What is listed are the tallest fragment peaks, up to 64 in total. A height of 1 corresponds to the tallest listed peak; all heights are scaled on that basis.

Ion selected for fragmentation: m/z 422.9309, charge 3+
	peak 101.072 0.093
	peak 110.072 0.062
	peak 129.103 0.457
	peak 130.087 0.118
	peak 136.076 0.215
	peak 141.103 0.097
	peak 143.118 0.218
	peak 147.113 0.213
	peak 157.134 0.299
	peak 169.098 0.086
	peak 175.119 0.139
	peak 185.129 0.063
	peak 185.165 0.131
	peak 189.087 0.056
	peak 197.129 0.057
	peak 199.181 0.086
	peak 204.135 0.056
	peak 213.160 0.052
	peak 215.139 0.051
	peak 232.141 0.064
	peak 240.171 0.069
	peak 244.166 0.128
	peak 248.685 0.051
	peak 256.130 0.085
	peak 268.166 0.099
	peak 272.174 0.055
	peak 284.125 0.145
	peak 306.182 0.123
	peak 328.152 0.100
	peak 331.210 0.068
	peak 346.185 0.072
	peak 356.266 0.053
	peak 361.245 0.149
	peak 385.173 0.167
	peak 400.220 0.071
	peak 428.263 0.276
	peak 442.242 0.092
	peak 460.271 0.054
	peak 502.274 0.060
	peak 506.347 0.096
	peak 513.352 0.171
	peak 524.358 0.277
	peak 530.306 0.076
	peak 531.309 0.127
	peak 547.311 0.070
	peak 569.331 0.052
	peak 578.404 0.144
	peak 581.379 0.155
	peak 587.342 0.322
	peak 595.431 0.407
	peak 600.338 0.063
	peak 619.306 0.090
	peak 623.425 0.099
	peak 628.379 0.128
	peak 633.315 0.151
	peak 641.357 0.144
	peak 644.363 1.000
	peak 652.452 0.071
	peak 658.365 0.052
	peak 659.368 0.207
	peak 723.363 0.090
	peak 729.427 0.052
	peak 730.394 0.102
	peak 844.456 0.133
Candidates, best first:
1. KKVPAVPE[Carbamidomethyl]TLK, high
PTMs: carbamidomethylation on E8 | Chemical formula: C58H103N15O16 | Theoretical neutral mass: 1265.7707 Da | Cleavages seen: 7 of 10 | Source protein: Large ribosomal subunit protein uL30 (Rpl7, P14148)
Interpreted peaks: 644.363 -> y5 | 129.103 -> b2++ | 595.431 -> a6 | 524.358 -> b5 | 147.113 -> y1 | 385.173 -> int(PE[Carbamidomethyl]T) | 361.245 -> y3 | 130.087 -> y1-NH3 | 623.425 -> b6 | 268.166 -> int(VPA) | 506.347 -> b5-H2O | 547.311 -> y4 | 240.171 -> b2-NH3 | 356.266 -> b3

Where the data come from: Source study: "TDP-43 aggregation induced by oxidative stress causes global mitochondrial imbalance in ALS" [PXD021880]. In terms of species, the sample is from Mus musculus. The peptides result from digestion with trypsin. Run on Q Exactive HF. Fragments with a clear isotope pattern were recalculated as singly charged ions.